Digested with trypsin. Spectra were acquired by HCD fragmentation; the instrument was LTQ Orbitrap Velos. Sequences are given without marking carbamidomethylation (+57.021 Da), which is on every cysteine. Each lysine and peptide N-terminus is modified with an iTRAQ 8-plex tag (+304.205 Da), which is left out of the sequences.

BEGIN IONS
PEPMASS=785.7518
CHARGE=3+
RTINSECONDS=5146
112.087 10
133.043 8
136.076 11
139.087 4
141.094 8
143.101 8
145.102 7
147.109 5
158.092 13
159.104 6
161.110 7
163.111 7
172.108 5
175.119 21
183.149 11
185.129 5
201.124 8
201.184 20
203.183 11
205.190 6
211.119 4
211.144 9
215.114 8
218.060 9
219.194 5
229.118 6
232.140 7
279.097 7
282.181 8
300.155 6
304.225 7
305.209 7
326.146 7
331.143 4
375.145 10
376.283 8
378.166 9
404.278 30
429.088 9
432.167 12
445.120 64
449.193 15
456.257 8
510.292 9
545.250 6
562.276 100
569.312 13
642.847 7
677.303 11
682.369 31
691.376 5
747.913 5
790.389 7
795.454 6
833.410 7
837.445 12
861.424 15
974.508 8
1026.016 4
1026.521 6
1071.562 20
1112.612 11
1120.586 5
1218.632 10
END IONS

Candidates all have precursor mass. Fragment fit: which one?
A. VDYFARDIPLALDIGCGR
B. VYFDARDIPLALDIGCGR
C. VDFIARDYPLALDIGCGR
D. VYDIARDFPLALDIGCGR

Option: D; peptide: VYDIARDFPLALDIGCGR. The counts of b and y ions that match are 15 for A, 13 for B, 13 for C and 18 for D.

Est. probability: 0.99
Fragment annotation: 562.276 [y(5)], 682.369 [b(3)], 404.278 [b(1)], 175.119 [y(1)], 1071.562 [y(10)], 449.193 [y(4)], 861.424 [y(8)], 158.092 [y(1)-NH3], 569.312 [b(7)(2+)], 432.167 [y(4)-NH3], 837.445 [y(15)(2+)], 136.076 [immonium Y], 677.303 [y(6)], 183.149 [internal-PL-CO], 375.145 [y(3)-NH3], 112.087 [immonium R-NH3], 1218.632 [y(11)], 218.060 [internal-GC], 211.144 [internal-PL], 510.292 [internal-PLALD], 133.043 [immonium C(cam)], 215.114 [y(2)-NH3], 201.124 [internal-DI-CO], 456.257 [internal-DIAR], 282.181 [internal-PLA], 376.283 [a(1)], 974.508 [y(9)], 790.389 [y(7)], 642.847 [b(8)(2+)], 279.097 [internal-YD], 305.209 [cleaved tag], 232.140 [y(2)], 545.250 [y(5)-NH3], 300.155 [internal-DIA], 795.454 [b(4)], 229.118 [internal-DI], 691.376 [b(9)(2+)], 185.129 [internal-IA], 747.913 [b(10)(2+)], 1120.586 [b(7)-NH3], 331.143 [internal-IGC]